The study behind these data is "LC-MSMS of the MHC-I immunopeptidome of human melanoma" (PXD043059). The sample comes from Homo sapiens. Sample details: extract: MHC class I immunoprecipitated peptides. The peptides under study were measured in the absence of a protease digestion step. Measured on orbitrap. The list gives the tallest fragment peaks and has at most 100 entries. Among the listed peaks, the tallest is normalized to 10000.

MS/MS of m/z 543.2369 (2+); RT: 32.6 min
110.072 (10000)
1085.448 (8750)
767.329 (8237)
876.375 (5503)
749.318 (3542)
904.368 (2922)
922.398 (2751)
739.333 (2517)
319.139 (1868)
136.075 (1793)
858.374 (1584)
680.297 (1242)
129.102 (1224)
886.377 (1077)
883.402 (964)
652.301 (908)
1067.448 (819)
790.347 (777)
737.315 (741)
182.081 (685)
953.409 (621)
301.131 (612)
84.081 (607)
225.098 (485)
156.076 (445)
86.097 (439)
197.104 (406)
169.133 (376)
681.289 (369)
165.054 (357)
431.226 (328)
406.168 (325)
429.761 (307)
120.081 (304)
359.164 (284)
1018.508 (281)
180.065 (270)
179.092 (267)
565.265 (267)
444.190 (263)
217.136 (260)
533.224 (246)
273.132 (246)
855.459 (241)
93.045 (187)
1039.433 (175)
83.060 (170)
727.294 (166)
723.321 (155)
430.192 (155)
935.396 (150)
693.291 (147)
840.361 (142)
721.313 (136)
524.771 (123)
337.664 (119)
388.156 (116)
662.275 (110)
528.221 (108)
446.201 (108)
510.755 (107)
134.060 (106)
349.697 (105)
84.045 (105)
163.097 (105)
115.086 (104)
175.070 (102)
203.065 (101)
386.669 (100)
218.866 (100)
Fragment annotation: y1 +Y 182.081; y2 +H 319.139; y3 +S 406.168; y6 +SSF 727.294; y7 +R 883.402; b2 +SD 203.065; b3 +R 359.164; b4 +S 446.201; b5 +S 533.224; b6 +F 680.297; b7 +S 767.329; y2-H2O 301.131; y3-H2O 388.156; b7-H2O 749.318; b8-H2O 886.377; b8-NH3^2+ 444.190; a2 175.070; a6 652.301; a7 739.333; int SH-CO 197.104; int SH 225.098; imm H 110.072; imm F 120.081; imm Y 136.075
Candidates:
* SDRSSFSHY: 0.99
Monoisotopic mass: 1084.4574 Da | Precursor error: +1.7 ppm | Bonds covered: 7 of 8 | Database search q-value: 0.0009 | Organism: Homo sapiens | Residues whose order the peaks leave open: S1-D2